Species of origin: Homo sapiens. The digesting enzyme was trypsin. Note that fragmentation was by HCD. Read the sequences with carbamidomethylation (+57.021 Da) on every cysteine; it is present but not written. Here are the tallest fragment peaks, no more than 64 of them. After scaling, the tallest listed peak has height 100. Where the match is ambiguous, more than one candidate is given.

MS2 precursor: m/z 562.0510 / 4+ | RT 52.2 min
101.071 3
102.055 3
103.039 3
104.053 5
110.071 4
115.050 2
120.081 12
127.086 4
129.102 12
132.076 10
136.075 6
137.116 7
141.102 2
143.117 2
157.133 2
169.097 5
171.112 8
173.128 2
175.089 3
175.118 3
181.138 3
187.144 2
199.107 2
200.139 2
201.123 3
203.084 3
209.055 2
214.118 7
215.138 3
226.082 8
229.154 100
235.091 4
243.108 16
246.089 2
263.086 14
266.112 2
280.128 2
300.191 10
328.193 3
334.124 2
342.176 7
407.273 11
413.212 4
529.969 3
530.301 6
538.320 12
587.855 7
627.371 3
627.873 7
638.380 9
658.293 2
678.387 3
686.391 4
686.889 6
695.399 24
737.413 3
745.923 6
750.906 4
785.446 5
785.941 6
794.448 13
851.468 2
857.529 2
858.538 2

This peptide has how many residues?
Residues: 20.

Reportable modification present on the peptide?
None.

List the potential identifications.
NQVAMNPTNTVFDAKRLIGR
Est. probability: 99%

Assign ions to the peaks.
| m/z | ion |
|---|---|
| 101.071 | immonium Q |
| 104.053 | immonium M |
| 120.081 | immonium F |
| 175.118 | y1 |
| 226.082 | b2-NH3 |
| 243.108 | b2 |
| 328.193 | y3-NH3 |
| 342.176 | b3 |
| 407.273 | y7++ |
| 413.212 | b4 |
| 529.969 | y14+++ |
| 538.320 | y9++ |
| 587.855 | y10++ |
| 638.380 | y11++ |
| 658.293 | b6 |
| 686.391 | y12-H2O++ |
| 686.889 | y12-NH3++ |
| 695.399 | y12++ |
| 737.413 | y13-NH3++ |
| 745.923 | y13++ |
| 785.446 | y14-H2O++ |
| 785.941 | y14-NH3++ |
| 794.448 | y14++ |
| 851.468 | y15++ |

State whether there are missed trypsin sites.
2 left uncut: after K15 and R16.

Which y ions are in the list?
y1, y7, y9, y10, y11, y12, y13, y14 and y15.